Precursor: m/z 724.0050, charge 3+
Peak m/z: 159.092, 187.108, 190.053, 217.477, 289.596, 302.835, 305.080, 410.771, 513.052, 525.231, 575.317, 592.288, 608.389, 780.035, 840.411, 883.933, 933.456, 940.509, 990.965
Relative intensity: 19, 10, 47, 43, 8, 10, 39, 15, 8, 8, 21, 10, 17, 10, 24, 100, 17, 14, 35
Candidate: (ac)-M(ox)DVSGQETDWRSAAFRQK (very likely, 90%)
Modified residues: acetylation on the N-terminus and oxidation on M1; Calculated monoisotopic mass: 2168.9909 Da; Matched intensity: 69%; Backbone bonds with an ion: 5 of 17; From protein: Mediator of RNA polymerase II transcription subunit 15 (Med15, Q924H2); Protein's organism: Mus musculus; Measured neutral mass: 2168.993 Da
Peaks accounted for: 159.092 [Imm-W], 187.108 [internal VS], 190.053 [b1], 305.080 [b2], 575.317 [y9^2], 840.411 [y14^2], 883.933 [y15^2], 933.456 [y16^2], 990.965 [y17^2]

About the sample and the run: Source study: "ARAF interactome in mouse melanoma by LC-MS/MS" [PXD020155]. Organism(s): Mus musculus. The sample: strain: NRAS-mutated mouse melanoma cells; material: cultured melanoma cells; medium: HAM F-12 with 10% fetal bovine serum; extract: anti-ARAF immunoprecipitation, on-bead tryptic digest. Peptides were generated by digestion with trypsin. Spectra from Q Exactive HF-X, fragmentation method HCD.